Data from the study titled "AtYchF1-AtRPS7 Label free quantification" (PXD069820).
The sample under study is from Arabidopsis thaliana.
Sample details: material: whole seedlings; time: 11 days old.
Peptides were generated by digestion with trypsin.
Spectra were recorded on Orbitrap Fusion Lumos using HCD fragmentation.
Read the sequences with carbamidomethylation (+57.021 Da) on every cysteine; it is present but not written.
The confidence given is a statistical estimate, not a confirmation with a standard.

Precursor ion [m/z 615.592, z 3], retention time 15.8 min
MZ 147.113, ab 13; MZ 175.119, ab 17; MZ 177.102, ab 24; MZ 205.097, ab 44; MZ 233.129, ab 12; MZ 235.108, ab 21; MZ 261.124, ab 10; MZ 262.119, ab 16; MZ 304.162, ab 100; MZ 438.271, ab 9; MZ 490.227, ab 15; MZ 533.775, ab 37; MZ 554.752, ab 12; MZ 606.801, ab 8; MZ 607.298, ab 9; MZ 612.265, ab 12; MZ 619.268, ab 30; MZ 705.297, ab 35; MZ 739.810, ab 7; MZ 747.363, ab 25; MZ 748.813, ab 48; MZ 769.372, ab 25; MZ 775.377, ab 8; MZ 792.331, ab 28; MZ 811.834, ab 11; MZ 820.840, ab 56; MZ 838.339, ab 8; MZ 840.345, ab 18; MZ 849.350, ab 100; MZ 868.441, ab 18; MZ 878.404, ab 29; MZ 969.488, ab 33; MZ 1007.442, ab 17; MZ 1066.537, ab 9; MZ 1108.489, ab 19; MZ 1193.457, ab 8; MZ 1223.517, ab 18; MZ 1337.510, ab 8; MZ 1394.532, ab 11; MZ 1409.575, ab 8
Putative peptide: FGGSSGEDTEMKEADER (99%)
Modifications: none
Theoretical neutral mass: 1843.7530 Da
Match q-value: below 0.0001
What each peak is: 175.119 y1; 177.102 a2; 205.097 b2; 262.119 b3; 304.162 y2; 490.227 y4; 554.752 y9^2; 612.265 y10^2; 619.268 y5; 705.297 y12^2; 739.810 y13-H2O^2; 747.363 y6; 748.813 y13^2; 792.331 y14^2; 811.834 y15-H2O^2; 820.840 y15^2; 840.345 y16-H2O^2; 849.350 y16^2; 878.404 y7; 1007.442 y8; 1108.489 y9; 1223.517 y10; 1409.575 y12